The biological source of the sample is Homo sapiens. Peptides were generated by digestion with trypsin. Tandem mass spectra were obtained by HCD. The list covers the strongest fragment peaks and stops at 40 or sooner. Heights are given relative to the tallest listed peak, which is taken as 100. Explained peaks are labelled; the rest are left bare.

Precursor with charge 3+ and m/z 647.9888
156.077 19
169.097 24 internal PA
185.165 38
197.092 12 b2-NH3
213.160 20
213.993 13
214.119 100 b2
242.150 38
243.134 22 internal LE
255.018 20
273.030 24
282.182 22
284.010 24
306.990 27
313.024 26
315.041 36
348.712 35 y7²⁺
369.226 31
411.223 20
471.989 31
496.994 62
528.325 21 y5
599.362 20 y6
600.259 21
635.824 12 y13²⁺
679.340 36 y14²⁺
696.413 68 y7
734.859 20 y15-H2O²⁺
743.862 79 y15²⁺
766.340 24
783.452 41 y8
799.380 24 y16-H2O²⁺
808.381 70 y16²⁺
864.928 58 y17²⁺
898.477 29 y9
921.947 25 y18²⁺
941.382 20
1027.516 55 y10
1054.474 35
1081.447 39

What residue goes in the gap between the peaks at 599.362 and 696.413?
Gap of 97.051 observed, consistent with residue mass 97.053 for proline (P).

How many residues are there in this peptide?
Residue count: 19.

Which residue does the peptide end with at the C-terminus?
The residue is lysine (K).

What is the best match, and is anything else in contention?
VNLEESSGVEN(deam)SPAGARPK (prob. 99%)

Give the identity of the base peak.
m/z 214.119 is b2: the first 2 residues (VN), charge 1+.

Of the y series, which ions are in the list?
y5, y6, y7, y8, y9, y10, y13, y14, y15, y16, y17 and y18.